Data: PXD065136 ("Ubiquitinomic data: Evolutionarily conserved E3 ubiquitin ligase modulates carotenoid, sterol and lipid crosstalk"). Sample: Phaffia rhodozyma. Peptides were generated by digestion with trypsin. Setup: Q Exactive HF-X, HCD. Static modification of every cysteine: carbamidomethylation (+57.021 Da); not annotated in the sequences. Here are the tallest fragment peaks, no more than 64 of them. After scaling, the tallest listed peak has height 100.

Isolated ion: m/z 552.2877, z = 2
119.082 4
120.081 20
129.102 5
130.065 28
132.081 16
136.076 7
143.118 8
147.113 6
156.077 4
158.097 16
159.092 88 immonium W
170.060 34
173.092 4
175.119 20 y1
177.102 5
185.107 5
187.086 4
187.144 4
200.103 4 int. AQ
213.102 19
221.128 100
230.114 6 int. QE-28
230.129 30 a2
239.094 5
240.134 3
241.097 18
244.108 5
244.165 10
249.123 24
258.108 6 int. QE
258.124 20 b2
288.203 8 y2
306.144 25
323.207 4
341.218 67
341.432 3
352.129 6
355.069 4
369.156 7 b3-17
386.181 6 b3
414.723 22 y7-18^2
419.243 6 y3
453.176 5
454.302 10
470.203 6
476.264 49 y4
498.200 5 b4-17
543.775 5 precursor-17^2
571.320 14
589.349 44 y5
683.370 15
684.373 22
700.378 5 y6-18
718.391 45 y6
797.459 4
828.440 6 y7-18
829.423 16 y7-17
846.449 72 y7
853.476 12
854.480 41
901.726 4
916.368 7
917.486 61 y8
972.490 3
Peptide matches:
* WAQELGMIR (confidence 0.99)
Precursor mass error: +1.4 ppm | Explained intensity: 47% | Bond coverage: 8 of 8 | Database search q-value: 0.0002 | Neutral mass: 1102.561 Da | Stretches of unproven order: none
Probably co-isolated: TFGIGGDLPPK, charge 2, m/z 551.30; its peaks: 147.113 -> y1, 244.165 -> y2, 249.123 -> b2, 306.144 -> b3, 341.218 -> y3, 454.302 -> y4, 683.370 -> y7, 853.476 -> y9